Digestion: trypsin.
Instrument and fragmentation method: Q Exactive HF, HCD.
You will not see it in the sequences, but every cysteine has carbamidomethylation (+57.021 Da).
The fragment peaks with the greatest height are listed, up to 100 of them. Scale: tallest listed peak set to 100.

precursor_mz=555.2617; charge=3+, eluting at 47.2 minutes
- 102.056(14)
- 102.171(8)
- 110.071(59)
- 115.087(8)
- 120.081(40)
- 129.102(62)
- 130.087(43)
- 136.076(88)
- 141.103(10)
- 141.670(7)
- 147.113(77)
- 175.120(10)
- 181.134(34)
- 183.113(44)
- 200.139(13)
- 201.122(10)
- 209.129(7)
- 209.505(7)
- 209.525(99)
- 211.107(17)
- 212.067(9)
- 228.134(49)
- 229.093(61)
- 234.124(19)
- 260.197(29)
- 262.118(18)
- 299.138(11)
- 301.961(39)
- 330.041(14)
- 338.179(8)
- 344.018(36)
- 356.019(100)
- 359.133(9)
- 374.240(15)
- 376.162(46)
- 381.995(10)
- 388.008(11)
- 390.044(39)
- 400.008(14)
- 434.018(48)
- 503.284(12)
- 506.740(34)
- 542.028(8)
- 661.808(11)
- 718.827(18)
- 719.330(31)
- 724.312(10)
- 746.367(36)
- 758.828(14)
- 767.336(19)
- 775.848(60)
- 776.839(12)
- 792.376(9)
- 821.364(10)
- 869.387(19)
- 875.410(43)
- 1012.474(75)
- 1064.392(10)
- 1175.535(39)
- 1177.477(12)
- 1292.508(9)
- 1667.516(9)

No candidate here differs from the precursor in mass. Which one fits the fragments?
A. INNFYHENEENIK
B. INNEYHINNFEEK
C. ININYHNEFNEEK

A
Per candidate, the matched b and y ions number 13 for A, 5 for B and 4 for C.

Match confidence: 0.99
Annotated peaks: 102.056 = immonium E, 110.071 = immonium H, 120.081 = immonium F, 129.102 = y1-18, 130.087 = y1-17, 136.076 = immonium Y, 147.113 = y1, 200.139 = a2, 211.107 = b2-17, 228.134 = b2, 229.093 = internal-NN, 234.124 = internal-NF-28, 260.197 = y2, 262.118 = internal-NF, 374.240 = y3, 376.162 = internal-NNF, 503.284 = y4, 506.740 = y8^2, 661.808 = y10^2, 718.827 = y11^2, 746.367 = y6, 767.336 = y12-17^2, 775.848 = y12^2, 875.410 = y7, 1012.474 = y8, 1175.535 = y9